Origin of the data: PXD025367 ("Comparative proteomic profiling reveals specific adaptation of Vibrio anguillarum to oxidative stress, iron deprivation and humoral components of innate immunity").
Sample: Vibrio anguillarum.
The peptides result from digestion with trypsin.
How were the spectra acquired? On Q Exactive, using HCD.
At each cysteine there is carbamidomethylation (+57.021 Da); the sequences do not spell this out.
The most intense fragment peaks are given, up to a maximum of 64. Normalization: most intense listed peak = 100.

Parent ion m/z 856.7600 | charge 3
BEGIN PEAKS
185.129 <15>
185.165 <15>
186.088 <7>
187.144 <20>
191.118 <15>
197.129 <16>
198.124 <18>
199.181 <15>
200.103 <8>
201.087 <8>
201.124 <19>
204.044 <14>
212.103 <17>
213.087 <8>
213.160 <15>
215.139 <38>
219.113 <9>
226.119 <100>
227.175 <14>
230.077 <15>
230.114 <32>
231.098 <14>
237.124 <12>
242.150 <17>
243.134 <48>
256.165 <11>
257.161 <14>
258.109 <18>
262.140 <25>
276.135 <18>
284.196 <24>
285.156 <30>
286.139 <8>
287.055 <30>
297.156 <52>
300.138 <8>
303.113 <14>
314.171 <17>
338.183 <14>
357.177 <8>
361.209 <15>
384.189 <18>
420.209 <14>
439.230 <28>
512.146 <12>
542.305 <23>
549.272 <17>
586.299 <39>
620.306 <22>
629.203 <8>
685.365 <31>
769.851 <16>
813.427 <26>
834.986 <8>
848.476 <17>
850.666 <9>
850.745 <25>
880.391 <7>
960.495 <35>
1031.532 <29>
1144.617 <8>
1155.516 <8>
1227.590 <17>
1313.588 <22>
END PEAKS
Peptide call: GILEAMEQGHEGATLAFQVFTYR (90%)
PTMs: none; Formula: C115H174N30O35S; Theoretical neutral mass: 2567.2479 Da; Explained intensity: 25%; Cleavages seen: 9 of 22; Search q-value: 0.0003; From protein: Acetate kinase (ackA, A0AAW4AH10); Neutral mass: 2567.258 Da; Order taken from the database: G1-L3, E4-T14, Y22-R23
Assignments:
BEGIN PEAKS
185.129 <15> ?
185.165 <15> ?
186.088 <7> ?
187.144 <20> ?
191.118 <15> ?
197.129 <16> ?
198.124 <18> ?
199.181 <15> ?
200.103 <8> ?
201.087 <8> ?
201.124 <19> ?
204.044 <14> ?
212.103 <17> internal-GAT-H2O
213.087 <8> ?
213.160 <15> ?
215.139 <38> ?
219.113 <9> ?
226.119 <100> ?
227.175 <14> ?
230.077 <15> ?
230.114 <32> internal-GAT
231.098 <14> ?
237.124 <12> ?
242.150 <17> ?
243.134 <48> ?
256.165 <11> ?
257.161 <14> ?
258.109 <18> internal-EGA
262.140 <25> ?
276.135 <18> ?
284.196 <24> b3
285.156 <30> ?
286.139 <8> ?
287.055 <30> ?
297.156 <52> ?
300.138 <8> ?
303.113 <14> ?
314.171 <17> internal-LEA
338.183 <14> y2
357.177 <8> ?
361.209 <15> ?
384.189 <18> ?
420.209 <14> ?
439.230 <28> y3
512.146 <12> ?
542.305 <23> ?
549.272 <17> ?
586.299 <39> y4
620.306 <22> ?
629.203 <8> ?
685.365 <31> y5
769.851 <16> ?
813.427 <26> y6
834.986 <8> ?
848.476 <17> ?
850.666 <9> ?
850.745 <25> ?
880.391 <7> ?
960.495 <35> y7
1031.532 <29> y8
1144.617 <8> y9
1155.516 <8> ?
1227.590 <17> ?
1313.588 <22> ?
END PEAKS